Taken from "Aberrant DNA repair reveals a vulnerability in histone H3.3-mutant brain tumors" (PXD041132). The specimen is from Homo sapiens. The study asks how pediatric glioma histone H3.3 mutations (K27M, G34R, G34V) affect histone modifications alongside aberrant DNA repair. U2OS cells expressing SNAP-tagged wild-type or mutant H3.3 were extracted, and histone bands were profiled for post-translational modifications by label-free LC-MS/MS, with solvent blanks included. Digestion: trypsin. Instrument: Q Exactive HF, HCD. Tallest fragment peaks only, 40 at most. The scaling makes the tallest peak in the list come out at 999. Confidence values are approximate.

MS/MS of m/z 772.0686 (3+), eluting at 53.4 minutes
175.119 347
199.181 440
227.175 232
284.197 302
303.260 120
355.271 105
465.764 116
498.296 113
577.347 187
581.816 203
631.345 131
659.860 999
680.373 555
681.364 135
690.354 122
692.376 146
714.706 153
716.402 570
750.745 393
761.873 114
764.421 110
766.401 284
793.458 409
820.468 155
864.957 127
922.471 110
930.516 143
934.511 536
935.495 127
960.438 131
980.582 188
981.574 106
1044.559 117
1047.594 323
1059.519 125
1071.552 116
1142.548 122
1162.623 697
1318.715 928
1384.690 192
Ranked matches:
#1 TANK(prop)DHLVTAYNHLFETKR - 85%
#2 none of these - 15%
Modified residues: propionylation on K4; Molecular formula: C103H160N30O31; Intensity explained: 28%; Bond coverage: 9 of 18; Protein: Peptidyl-prolyl cis-trans isomerase FKBP3 (FKBP3, Q00688); Protein positions: 53-71; Species: Homo sapiens
Matched peaks: 175.119: y1 | 680.373: y5 | 793.458: y6 | 930.516: y7 | 465.764: y7^2+ | 1044.559: y8 | 690.354: y11^2+ | 864.957: y14^2+ | 922.471: y15^2+ | 1071.552: y17^2+ | 714.706: y17^3+ | 935.495: b8 | 1384.690: b12 | 766.401: p-NH3^3+